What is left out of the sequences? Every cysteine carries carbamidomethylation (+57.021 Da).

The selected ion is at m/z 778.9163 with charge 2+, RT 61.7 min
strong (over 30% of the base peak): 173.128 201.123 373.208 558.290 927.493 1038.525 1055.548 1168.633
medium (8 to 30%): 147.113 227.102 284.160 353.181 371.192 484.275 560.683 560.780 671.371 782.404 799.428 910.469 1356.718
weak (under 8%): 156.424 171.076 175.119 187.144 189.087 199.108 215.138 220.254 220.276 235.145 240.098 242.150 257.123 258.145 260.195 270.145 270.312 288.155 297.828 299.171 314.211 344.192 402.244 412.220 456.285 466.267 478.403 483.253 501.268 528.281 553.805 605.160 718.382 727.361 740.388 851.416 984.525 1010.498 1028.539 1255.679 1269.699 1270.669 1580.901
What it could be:
1. SLSTLQQQLGQPEK - 0.99
Modifications: none
Chemical formula: C66H113N19O24
Monoisotopic mass: 1555.8206 Da
Precursor mass error: -1.6 ppm
Share of listed intensity explained: 78%
From protein: General transcription factor 3C polypeptide 3 (GTF3C3, Q9Y5Q9)
Location: 495-508
Order not fixed by the main ion series: S1-L2, P12-E13
Matched peaks: {"y1": 147.113, "internal ST-H2O": 171.076, "a2": 173.128, "internal TL-CO": 187.144, "internal ST": 189.087, "internal PE-CO": 199.108, "b2": 201.123, "internal TL": 215.138, "internal PE": 227.102, "internal LQ": 242.150, "internal QQ": 257.123, "y2-H2O": 258.145, "b3-H2O": 270.145, "b3": 288.155, "internal QLG": 299.171, "b4-H2O": 371.192, "y3": 373.208, "y4-H2O": 483.253, "b5-H2O": 484.275, "y4": 501.268, "y9(2+)": 528.281, "y5": 558.290, "y6": 671.371, "b7-H2O": 740.388, "y7-NH3": 782.404, "y7": 799.428, "y8-NH3": 910.469, "y8": 927.493, "y9-NH3": 1038.525, "y9": 1055.548, "y10": 1168.633, "y11": 1269.699, "y12": 1356.718}

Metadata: Species: Homo sapiens. Conditions of this sample: strain: NB4; material: cells; medium: RPMI-1640; method: label-free nanoLC-MS/MS, Q Exactive, Top10 HCD. Fragment ions were generated by HCD.